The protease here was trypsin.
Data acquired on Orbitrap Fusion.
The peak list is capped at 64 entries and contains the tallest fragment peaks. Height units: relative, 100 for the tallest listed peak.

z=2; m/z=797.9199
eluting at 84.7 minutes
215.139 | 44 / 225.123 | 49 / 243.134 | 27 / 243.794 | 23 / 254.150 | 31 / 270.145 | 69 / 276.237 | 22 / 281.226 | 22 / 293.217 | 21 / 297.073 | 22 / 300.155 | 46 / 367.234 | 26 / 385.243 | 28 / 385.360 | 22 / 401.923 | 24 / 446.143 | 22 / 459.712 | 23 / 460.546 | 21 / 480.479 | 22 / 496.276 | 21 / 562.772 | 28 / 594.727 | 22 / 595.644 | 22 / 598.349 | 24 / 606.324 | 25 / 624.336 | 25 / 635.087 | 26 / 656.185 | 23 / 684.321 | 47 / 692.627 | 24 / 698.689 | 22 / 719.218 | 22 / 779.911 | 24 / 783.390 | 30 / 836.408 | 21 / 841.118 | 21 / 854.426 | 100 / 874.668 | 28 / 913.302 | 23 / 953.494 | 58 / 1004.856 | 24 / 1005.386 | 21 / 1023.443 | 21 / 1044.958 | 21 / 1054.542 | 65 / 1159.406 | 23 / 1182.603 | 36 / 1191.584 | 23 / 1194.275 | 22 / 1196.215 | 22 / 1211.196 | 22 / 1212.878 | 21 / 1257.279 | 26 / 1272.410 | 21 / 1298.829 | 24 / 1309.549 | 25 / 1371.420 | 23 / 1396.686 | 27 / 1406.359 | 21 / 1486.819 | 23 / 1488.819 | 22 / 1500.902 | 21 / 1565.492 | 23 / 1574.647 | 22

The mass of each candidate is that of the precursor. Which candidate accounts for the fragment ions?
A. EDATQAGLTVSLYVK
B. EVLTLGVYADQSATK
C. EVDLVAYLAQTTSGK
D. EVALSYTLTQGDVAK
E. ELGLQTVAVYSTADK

It's E: ELGLQTVAVYSTADK. How many b and y ions match? 0 for A, 0 for B, 0 for C, 2 for D and 8 for E.

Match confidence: 99%
Marked peaks: a2 215.139 | b2-H2O 225.123 | b2 243.134 | b3 300.155 | b6-H2O 624.336 | y6 684.321 | y7 783.390 | y8-H2O 836.408 | y8 854.426 | y9 953.494 | y10 1054.542 | y11 1182.603